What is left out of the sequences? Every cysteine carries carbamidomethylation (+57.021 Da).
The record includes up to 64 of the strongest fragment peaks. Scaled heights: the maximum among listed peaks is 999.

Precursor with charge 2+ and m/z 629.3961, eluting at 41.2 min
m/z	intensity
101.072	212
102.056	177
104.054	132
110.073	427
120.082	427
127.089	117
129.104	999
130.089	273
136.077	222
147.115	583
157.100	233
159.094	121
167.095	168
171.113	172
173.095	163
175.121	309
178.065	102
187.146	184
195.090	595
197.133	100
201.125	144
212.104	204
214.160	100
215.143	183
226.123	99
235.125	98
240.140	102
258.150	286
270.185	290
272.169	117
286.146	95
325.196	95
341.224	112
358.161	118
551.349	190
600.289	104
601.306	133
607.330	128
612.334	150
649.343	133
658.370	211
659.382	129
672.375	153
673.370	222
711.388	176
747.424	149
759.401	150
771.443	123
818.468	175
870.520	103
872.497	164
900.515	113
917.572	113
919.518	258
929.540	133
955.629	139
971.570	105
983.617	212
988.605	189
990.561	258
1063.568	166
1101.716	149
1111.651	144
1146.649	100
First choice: GVLALRPYLQK (confident)
Modifications: none
Chemical formula: C59H100N16O14
Monoisotopic mass: 1256.7605 Da
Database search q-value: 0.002
Species: Homo sapiens
Measured neutral mass: 1256.778 Da
Cleavage: one end was not made by the enzyme
Assigned peaks:
147.115 → y1+
917.572 → y7+
988.605 → y8+
551.349 → y9++
157.100 → b2+
270.185 → b3+
341.224 → b4+
870.520 → b8+
983.617 → b9+
130.089 → y1-NH3+
258.150 → y2-NH3+
971.570 → y8-NH3+
129.104 → a2+
101.072 → immonium Q
136.077 → immonium Y

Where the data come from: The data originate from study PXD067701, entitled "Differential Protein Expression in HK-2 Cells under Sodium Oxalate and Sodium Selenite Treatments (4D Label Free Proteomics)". Sample source (organism): Homo sapiens. Experimental condition: strain: HK-2; material: cells. Digestion was done with trypsin. Note that the data were acquired on Q Exactive with HCD fragmentation.